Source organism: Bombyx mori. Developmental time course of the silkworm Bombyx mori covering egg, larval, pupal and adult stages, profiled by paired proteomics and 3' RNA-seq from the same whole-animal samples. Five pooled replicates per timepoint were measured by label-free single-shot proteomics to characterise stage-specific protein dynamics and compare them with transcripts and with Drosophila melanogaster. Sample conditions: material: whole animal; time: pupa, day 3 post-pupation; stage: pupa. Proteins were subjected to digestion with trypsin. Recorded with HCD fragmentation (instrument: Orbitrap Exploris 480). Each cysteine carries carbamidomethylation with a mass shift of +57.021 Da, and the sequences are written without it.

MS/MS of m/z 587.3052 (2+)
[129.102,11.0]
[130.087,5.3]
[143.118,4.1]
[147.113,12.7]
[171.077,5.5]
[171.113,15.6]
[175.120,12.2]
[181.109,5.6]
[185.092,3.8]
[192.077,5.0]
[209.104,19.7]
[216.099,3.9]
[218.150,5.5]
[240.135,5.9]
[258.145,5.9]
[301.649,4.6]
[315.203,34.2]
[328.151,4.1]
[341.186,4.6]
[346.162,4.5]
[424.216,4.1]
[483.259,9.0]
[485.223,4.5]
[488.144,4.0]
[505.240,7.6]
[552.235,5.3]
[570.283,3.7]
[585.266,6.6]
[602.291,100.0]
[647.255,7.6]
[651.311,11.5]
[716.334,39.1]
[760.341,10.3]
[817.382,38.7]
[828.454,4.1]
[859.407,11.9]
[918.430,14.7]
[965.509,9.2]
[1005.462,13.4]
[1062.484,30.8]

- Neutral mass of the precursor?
  1172.596 Da, from (m/z − 1.00728) × 2.

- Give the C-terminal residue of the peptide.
  K, that is, lysine.

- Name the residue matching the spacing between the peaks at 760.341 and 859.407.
  The step is 99.066; valine (V) has residue mass 99.068 and matches it.

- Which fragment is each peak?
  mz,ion
147.11,y(1)
218.15,y(2)
315.20,y(3)
828.45,y(8)
965.51,y(9)
483.26,y(9)^2+
209.10,b(2)
346.16,b(3)
647.26,b(6)
760.34,b(7)
859.41,b(8)
129.10,y(1)-H2O
130.09,y(1)-NH3
328.15,b(3)-H2O
181.11,a(2)

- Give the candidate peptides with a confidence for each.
  AHHEGDIVPAK (0.99)
Another precursor seems to contribute: LGSTTNPSNER (2+, m/z 588.29): b(2) 171.11, y(1) 175.12, b(3) 258.15, y(4) 505.24, y(5) 602.29, y(6) 716.33, y(7) 817.38, y(8) 918.43, y(9) 1005.46, y(10) 1062.48